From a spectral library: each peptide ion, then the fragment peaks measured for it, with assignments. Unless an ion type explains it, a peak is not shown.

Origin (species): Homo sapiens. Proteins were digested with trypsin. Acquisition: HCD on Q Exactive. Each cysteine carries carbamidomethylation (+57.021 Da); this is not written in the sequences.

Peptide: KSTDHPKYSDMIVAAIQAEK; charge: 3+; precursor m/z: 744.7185
101.071 92 Q immonium
102.055 91 E immonium
104.053 156 M immonium
110.071 670 H immonium
129.102 999 y1-H2O
130.086 165 y1-NH3
136.075 239 Y immonium
143.118 81 int(VA-CO)
147.112 216 y1
171.112 117 int(VA)
226.154 113 int(PK)
235.117 83 int(HP)
242.149 141 int(IQ)
258.143 84 y2-H2O
347.192 240 y3
432.207 203 b4
458.227 113 y4-NH3
475.246 223 y4
551.258 80 b5-H2O
569.264 471 b5
588.331 234 y5
659.366 427 y6
666.321 82 b6
730.407 779 y7
829.474 850 y8
942.563 190 y9
1026.501 291 b9-H2O
1159.538 79 b10
1290.578 119 b11
Match confidence: 99%

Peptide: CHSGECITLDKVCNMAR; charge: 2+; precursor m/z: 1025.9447
110.071 100 H immonium
175.119 183 y1
246.156 94 y2
270.101 103 a2
298.096 999 b2
385.128 260 b3
491.239 65 y4
571.192 264 b5
651.270 254 y5
731.221 153 b6
750.338 170 y6
844.302 150 b7
868.398 65 y15-H2O++
877.403 251 y15++
878.432 507 y7
927.340 72 b8-H2O
945.934 146 y16++
1016.941 396 p-H2O++
1106.541 242 y9
1173.468 131 b10
1207.591 555 y10
1320.675 185 y11
1480.707 272 y12
1666.770 281 y14
1753.806 418 y15
Match confidence: 90%

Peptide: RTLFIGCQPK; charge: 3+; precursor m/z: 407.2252
101.071 126 Q immonium
120.081 683 F immonium
129.102 106 y1-H2O
130.086 72 y1-NH3
133.043 21 C(cam) immonium
147.113 119 y1
171.113 17 int(IG)
218.059 79 int(GC)
226.155 82 y2-H2O
241.129 26 b2-NH3
244.165 449 y2
258.156 73 b2
289.096 42 int(CQ)
331.142 23 int(IGC)
343.245 205 a3
346.118 54 int(GCQ)
353.229 17 b3-H2O
354.213 86 b3-NH3
355.197 127 y3-NH3
371.240 529 b3
459.202 18 int(IGCQ)
490.314 569 a4
518.309 999 b4
532.253 83 y4
572.247 17 y5-NH3
589.276 792 y5
603.396 51 a5
631.391 22 b5
702.360 140 y6
Match confidence: 99%